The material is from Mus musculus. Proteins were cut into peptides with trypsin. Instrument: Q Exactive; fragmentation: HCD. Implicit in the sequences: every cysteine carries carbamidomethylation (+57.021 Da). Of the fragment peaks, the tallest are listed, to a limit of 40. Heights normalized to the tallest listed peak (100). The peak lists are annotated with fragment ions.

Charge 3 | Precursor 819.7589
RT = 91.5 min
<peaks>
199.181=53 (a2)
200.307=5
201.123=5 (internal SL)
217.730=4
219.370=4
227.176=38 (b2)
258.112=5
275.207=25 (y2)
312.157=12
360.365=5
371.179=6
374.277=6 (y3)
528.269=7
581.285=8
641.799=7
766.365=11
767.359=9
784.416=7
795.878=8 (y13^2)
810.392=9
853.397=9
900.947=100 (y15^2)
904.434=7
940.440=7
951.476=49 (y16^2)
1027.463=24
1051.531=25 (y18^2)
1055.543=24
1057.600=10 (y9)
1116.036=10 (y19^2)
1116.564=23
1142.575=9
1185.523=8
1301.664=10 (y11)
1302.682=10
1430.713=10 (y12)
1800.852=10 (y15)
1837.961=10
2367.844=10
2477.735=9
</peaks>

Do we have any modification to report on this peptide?
None.

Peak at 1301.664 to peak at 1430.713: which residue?
Difference 129.049, in line with glutamate (E) (residue mass 129.043).

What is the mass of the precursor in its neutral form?
2456.255 Da, from (m/z − 1.00728) × 3.

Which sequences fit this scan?
LLESLTPLCEEDNQAQEIVKK
Confidence in the match: almost certain

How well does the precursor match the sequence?
The computed m/z is 819.7562; the error is therefore +3.3 ppm.